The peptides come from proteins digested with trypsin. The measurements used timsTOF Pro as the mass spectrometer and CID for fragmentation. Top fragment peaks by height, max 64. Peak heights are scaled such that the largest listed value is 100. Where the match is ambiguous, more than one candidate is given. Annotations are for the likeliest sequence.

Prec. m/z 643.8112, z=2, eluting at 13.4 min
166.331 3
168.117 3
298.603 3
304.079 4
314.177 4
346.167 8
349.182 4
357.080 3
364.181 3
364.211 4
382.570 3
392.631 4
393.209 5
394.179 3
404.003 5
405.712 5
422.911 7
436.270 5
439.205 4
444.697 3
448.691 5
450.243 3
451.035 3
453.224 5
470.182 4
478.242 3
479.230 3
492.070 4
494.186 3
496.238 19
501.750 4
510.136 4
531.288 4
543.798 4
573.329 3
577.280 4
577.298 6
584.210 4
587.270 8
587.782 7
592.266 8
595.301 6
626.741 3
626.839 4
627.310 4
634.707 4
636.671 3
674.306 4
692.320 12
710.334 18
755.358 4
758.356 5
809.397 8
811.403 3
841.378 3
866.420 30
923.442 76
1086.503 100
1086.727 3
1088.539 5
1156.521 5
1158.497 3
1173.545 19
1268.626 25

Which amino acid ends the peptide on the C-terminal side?
Phenylalanine (F).

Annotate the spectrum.
| m/z | ion |
|---|---|
| 364.181 | b(3) |
| 453.224 | y(9)-H2O++ |
| 496.238 | y(4) |
| 577.298 | b(6) |
| 587.270 | y(11)++ |
| 595.301 | y(5) |
| 674.306 | b(7)-H2O |
| 692.320 | b(7) |
| 710.334 | y(6) |
| 809.397 | y(7) |
| 866.420 | y(8) |
| 923.442 | y(9) |
| 1086.503 | y(10) |
| 1156.521 | y(11)-NH3 |
| 1173.545 | y(11) |

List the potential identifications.
LSYGGVDVSDKF [confident, 99%]

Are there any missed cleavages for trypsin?
1, C-terminal to K11.

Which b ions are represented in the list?
b3, b6 and b7.